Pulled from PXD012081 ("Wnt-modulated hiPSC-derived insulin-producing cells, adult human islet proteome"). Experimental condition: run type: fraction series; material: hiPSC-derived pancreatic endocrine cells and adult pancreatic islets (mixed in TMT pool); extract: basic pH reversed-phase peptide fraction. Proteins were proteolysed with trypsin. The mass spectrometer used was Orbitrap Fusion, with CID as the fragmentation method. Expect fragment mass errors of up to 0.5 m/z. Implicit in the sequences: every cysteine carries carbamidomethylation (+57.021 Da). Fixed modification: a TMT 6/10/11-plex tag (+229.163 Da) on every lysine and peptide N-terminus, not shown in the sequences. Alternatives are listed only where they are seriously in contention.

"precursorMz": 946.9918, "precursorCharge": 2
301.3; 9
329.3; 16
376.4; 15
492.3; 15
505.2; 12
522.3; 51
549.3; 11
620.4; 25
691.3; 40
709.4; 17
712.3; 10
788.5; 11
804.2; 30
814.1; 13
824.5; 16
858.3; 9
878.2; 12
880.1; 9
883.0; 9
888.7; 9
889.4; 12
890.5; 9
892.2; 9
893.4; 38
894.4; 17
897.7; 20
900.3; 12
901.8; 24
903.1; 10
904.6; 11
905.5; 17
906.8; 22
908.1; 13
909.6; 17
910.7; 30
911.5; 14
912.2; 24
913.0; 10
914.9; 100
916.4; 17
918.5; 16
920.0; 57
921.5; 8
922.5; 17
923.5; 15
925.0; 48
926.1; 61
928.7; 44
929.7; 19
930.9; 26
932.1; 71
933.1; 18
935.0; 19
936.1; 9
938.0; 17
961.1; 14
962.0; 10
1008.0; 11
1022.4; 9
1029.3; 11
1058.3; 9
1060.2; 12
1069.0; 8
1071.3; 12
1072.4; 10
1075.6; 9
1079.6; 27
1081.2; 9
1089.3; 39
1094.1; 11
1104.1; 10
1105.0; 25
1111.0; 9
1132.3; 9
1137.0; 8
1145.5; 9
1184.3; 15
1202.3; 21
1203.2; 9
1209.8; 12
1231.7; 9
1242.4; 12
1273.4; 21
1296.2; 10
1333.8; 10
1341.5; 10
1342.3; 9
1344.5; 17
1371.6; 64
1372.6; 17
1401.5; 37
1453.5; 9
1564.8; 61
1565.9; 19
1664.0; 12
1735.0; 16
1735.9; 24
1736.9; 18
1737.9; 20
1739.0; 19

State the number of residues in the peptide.
The peptide is 14 residues long.

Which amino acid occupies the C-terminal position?
R = arginine.

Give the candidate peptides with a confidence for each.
{"VYGAAIQFYEPYSR": "99%"}

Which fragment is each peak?
1371.6 b10 | 1564.8 y13 | 522.3 y4 | 691.3 b5 | 1089.3 y8 | 1401.5 y12 | 804.2 b6 | 1079.6 b8 | 620.4 b4 | 1202.3 y9 | 1273.4 y10 | 1565.9 y13 iso1 | 1344.5 y11 | 1372.6 b10 iso1 | 938.0 parent-H2O^2 | 329.3 b1 | 492.3 b2 | 814.1 y6 | 1242.4 b9 | 549.3 b3 | 1203.2 y9 iso1 | 301.3 a1

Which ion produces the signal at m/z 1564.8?
m/z 1564.8 is y13: the last 13 residues (YGAAIQFYEPYSR), charge 1+.